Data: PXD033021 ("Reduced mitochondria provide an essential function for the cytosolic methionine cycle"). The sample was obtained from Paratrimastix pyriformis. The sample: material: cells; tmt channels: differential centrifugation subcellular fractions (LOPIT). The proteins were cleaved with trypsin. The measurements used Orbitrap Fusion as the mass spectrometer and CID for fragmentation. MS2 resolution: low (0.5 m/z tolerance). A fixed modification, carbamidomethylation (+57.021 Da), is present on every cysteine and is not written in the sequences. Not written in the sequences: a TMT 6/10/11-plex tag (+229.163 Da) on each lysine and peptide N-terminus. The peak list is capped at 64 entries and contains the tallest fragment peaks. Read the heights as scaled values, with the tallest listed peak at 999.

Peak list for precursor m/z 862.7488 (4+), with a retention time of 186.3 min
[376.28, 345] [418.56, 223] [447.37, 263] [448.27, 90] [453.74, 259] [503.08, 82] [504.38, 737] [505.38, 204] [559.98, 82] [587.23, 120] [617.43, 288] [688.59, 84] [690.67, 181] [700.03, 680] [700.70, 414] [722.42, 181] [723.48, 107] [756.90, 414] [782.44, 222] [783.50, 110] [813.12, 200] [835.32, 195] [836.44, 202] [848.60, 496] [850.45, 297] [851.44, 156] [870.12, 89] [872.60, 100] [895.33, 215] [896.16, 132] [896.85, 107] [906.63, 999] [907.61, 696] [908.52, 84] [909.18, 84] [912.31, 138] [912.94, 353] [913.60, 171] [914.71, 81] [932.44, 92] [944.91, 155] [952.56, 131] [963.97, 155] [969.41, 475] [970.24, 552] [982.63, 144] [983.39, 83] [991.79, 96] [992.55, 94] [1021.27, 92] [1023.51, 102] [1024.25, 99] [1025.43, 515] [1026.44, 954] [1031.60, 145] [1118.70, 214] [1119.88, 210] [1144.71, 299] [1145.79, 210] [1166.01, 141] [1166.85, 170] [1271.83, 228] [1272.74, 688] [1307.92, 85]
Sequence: VFVFIAPDPPAAQQLLLPEDLQQAIGAK (high)
Backbone bonds with an ion: 11 of 27
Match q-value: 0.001
Protein: Microtubule-associated protein 1A (PAPYR_5500, A0ABQ8UN32)
Residues: 961-988
Residues whose order the peaks leave open: V1-F4, I5-A6, P7-D8, P9-L15, P18-Q23
Fragment ions: y1 at 376.28, y2 at 447.37, y2 isotope at 448.27, y3 at 504.38, y3 isotope at 505.38, y4 at 617.43, y5 at 688.59, y11^2 at 700.03, b4 at 722.42, b4 isotope at 723.48, y13^2 at 813.12, b6 at 906.63, b6 isotope at 907.61, b15^2 at 912.94, b16^2 at 969.41, b17^2 at 1025.43, b8 at 1118.70, y20^2 at 1166.01, y22^2 at 1271.83